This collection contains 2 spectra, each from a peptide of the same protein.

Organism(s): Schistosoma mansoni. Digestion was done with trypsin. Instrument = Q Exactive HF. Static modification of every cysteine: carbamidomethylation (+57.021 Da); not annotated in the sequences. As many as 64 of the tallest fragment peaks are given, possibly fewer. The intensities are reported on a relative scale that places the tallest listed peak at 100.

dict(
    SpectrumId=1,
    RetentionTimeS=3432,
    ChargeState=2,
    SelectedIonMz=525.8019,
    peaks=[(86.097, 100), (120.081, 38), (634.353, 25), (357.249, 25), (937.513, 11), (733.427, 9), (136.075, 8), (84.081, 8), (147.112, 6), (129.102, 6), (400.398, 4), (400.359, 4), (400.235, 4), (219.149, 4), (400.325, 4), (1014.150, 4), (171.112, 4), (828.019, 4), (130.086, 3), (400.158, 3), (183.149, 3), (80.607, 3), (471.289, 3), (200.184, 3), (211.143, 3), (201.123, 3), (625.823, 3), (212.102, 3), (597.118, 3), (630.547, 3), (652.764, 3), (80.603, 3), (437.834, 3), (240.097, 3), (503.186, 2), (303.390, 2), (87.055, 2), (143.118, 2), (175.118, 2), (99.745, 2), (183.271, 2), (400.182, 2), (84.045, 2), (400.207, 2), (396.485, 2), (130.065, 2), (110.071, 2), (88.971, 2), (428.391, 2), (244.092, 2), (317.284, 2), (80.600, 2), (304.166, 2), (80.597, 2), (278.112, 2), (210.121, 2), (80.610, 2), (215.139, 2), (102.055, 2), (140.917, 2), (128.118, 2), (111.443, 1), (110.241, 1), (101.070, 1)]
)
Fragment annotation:
147.11	y1
357.25	y3
471.29	y4
634.35	y5
733.43	y6
937.51	y8
171.11	b2
129.10	y1-H2O
130.09	y1-NH3
143.12	a2
183.15	int. PL-CO
211.14	int. PL
212.10	int. NP
278.11	int. YN
304.17	int. GFV
84.08	immonium K-NH3
86.10	immonium L/I
87.06	immonium N
120.08	immonium F
136.08	immonium Y
Peptide: IGFVYNPLK - confident

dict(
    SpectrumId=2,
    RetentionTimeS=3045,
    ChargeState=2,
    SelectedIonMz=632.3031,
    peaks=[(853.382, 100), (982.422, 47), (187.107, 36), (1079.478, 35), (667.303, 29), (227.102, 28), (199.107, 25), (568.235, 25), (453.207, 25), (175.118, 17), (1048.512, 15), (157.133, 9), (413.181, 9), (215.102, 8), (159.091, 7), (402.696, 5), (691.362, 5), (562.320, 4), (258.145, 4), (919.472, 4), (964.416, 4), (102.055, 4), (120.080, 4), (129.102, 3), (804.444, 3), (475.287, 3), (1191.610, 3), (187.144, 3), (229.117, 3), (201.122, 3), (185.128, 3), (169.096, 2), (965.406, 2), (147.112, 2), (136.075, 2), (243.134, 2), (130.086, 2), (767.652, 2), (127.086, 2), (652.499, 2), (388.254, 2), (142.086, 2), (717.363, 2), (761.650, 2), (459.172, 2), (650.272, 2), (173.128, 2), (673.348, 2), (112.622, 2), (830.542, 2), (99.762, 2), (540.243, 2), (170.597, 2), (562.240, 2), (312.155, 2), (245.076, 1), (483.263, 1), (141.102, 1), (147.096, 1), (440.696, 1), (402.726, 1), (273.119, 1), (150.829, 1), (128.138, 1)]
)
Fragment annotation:
175.12	y1
453.21	y3
568.24	y4
667.30	y5
853.38	y6
982.42	y7
1079.48	y8
540.24	y8^2
185.13	b2
273.12	y2-NH3
650.27	y5-NH3
964.42	y7-H2O
965.41	y7-NH3
157.13	a2
141.10	int. AP-CO
169.10	int. AP
187.11	int. VD-CO
199.11	int. PE-CO
215.10	int. VD
227.10	int. PE
413.18	int. PEW
102.06	immonium E
136.08	immonium Y
159.09	immonium W
Peptide: IAPEWVDYDR - confident

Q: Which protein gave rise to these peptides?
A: Putative udp-glucose glycoprotein:glucosyltransferase (A0A3Q0KM82).